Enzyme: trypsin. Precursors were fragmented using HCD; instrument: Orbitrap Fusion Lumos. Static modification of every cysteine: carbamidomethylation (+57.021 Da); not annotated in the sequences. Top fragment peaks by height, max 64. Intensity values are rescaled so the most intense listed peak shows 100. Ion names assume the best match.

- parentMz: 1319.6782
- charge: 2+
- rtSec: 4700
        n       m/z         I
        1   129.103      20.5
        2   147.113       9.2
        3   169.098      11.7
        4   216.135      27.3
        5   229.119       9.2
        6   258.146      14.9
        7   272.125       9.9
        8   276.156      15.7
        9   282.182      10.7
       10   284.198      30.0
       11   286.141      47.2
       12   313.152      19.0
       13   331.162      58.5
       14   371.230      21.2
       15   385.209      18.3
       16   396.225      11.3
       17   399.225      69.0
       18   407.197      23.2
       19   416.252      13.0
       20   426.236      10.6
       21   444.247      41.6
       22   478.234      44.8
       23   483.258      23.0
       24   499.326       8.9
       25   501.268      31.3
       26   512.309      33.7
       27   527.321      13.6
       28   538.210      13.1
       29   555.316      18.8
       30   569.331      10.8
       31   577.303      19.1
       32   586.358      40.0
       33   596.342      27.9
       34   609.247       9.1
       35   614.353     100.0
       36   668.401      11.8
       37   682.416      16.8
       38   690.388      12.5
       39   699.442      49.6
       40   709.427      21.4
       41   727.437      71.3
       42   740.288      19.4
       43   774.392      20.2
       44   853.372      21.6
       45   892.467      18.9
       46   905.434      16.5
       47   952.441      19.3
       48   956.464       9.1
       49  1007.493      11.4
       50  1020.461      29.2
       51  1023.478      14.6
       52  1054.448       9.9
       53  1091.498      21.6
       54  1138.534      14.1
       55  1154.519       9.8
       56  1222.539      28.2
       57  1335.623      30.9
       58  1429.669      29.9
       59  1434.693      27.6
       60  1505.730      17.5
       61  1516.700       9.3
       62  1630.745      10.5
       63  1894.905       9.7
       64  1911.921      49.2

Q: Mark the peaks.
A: 614.353 b6, 727.437 b7, 399.225 internal DIGL, 331.162 b3, 699.442 a7, 1911.921 y18, 286.141 internal DIG, 478.234 y4, 444.247 b4, 586.358 a6, 501.268 b5, 284.198 internal IGL, 1429.669 y13, 596.342 b6-H2O, 216.135 b2, 407.197 y3, 483.258 b5-H2O, 709.427 b7-H2O, 129.103 y1-H2O, 577.303 y5, 313.152 b3-H2O, 892.467 y8, 276.156 y2, 258.146 y2-H2O, 1138.534 y10, 538.210 internal PGHMD, 416.252 a4, 690.388 y6, 169.098 internal PA, 1007.493 y9, 396.225 internal PAIN, 282.182 internal IPA, 426.236 b4-H2O, 1630.745 y15, 1894.905 y18-NH3, 1516.700 y14, 229.119 internal DI, 147.113 y1, 609.247 internal PGHMDA, 956.464 y18++

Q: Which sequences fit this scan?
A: {"SKDIGLIPAINSPGHMDAMLVAMEK": 0.99}

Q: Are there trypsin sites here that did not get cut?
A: The peptide has 1, after K2.

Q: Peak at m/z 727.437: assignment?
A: m/z 727.437 is identified as b7, representing the first 7 residues (SKDIGLI), charge 1+.

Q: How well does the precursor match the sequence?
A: The calculated m/z comes out at 1319.6737, for an error of +3.4 ppm.